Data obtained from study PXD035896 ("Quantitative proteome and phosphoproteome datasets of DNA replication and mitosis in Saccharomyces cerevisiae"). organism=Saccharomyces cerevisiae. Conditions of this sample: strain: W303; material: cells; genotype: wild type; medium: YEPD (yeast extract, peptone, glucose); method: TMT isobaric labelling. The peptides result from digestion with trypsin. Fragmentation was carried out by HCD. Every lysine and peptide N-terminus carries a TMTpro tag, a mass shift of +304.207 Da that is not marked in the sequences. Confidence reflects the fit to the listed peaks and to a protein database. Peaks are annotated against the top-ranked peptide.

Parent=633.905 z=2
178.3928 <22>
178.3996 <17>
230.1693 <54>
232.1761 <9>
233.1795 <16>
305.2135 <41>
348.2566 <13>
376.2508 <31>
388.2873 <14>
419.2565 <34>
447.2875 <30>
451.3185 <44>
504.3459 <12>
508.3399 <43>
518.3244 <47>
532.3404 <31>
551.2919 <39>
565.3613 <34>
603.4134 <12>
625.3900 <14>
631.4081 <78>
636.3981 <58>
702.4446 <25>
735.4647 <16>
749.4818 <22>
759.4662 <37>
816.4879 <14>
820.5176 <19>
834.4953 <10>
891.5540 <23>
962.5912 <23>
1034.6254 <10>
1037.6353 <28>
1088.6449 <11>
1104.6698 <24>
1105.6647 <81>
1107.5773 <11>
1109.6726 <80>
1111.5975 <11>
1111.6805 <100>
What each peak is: 451.3185 is y1 +K | 508.3399 is y2 +G | 565.3613 is y3 +G | 636.3981 is y4 +A | 749.4818 is y5 +L | 820.5176 is y6 +A | 891.5540 is y7 +A | 376.2508 is b1 +A | 447.2875 is b2 +A | 518.3244 is b3 +A | 631.4081 is b4 +L | 702.4446 is b5 +A | 759.4662 is b6 +G | 816.4879 is b7 +G | 348.2566 is a1 | 603.4134 is a4 | 625.3900 is parent-NH3^2 | 305.2135 is intact tag
Best match: AAALAGGK, probability 0.99
Calculated mass: 1265.7953 Da
Bond coverage: 7 of 7
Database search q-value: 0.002
Precursor neutral mass: 1265.795 Da
Termini: one end was not made by the enzyme
Residues the ladder does not order: none